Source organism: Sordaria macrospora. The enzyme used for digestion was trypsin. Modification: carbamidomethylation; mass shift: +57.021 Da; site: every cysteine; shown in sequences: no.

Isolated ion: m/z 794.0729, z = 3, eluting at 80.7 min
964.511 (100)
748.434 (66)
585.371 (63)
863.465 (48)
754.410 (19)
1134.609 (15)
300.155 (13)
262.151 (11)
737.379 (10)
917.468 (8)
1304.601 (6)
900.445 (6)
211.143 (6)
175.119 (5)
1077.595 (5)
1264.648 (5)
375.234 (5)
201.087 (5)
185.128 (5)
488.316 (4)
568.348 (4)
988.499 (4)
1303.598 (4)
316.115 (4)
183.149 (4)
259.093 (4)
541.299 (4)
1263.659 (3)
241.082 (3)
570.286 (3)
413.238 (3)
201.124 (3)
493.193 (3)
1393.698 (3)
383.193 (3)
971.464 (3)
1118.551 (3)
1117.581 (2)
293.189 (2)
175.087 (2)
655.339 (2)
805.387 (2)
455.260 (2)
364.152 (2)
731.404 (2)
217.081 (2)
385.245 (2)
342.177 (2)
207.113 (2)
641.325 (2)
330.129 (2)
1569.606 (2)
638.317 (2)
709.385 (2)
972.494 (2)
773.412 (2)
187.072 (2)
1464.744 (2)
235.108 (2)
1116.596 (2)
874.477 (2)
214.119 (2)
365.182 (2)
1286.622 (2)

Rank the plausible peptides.
* LADLQNVYAEEGITDYPLISR, probability 99%

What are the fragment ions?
{"175.119": "y1", "183.149": "int PL-CO", "185.128": "b2", "187.072": "int AD", "201.087": "int AE", "201.124": "int IS", "207.113": "int YA-CO", "211.143": "int PL", "214.119": "int NV", "217.081": "int TD", "235.108": "int YA", "241.082": "int EE-H2O", "259.093": "int EE", "262.151": "y2", "293.189": "y5²⁺", "300.155": "b3", "316.115": "int EEG", "330.129": "int AEE", "342.177": "int QNV", "364.152": "int YAE", "375.234": "y3", "385.245": "a4", "413.238": "b4", "455.260": "int LQNV", "488.316": "y4", "493.193": "int YAEE", "541.299": "b5", "568.348": "y5-NH3", "585.371": "y5", "638.317": "b6-NH3", "655.339": "b6", "731.404": "y6-NH3", "737.379": "b7-NH3", "748.434": "y6", "754.410": "b7", "805.387": "y14-NH3²⁺", "863.465": "y7", "900.445": "b8-NH3", "917.468": "b8", "964.511": "y8", "988.499": "b9", "1077.595": "y9", "1116.596": "y10-H2O", "1117.581": "y10-NH3", "1134.609": "y10", "1263.659": "y11", "1303.598": "b12", "1304.601": "b12+i"}

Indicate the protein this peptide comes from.
SCD domain-containing protein (SMACR_03947, A0A8S8ZYE5), residues 231 to 251.